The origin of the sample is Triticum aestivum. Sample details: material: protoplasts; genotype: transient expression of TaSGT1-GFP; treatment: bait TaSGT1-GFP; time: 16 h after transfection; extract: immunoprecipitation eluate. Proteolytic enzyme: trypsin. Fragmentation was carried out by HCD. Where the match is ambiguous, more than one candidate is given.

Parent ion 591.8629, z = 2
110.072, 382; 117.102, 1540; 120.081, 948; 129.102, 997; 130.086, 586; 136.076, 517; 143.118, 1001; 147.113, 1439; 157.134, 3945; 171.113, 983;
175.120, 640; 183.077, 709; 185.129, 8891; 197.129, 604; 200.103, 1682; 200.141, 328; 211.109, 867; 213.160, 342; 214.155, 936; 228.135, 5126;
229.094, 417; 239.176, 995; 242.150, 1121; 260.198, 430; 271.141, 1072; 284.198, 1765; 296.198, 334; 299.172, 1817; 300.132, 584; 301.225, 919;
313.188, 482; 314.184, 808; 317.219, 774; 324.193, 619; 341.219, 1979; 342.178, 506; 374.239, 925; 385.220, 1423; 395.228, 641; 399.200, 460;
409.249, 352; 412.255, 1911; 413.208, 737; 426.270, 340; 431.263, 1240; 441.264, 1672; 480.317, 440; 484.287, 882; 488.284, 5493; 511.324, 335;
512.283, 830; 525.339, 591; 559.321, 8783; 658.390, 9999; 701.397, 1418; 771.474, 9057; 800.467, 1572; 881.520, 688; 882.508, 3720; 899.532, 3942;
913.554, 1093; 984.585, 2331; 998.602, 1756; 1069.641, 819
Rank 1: LAVQLVAGGGGIK
Assignment confidence: almost certain, 99%
Modified residues: none | Elemental formula: C53H95N15O15 | Monoisotopic mass: 1181.7132 Da | Share of listed intensity explained: 74% | Bonds covered: 12 of 12 | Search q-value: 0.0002 | Residues the ladder does not order: none
Annotation:
- 658.390: y8
- 771.474: y9
- 185.129: b2
- 559.321: y7
- 488.284: y6
- 228.135: int(VQ)
- 157.134: a2
- 899.532: y10
- 882.508: y10-NH3
- 341.219: int(VQL)
- 412.255: b4
- 299.172: int(AVQ)
- 284.198: b3
- 998.602: y11
- 147.113: y1
- 431.263: y5
- 242.150: int(QL)
- 143.118: int(AV-CO)
- 129.102: y1-H2O
- 171.113: int(AV)
- 214.155: int(QL-CO)
- 374.239: y4
- 1069.641: y12
- 317.219: y3
- 395.228: b4-NH3
- 525.339: b5
- 130.086: y1-NH3
- 260.198: y2
- 229.094: int(GGGG)
- 213.160: int(LV)
- 200.141: int(VQ-CO)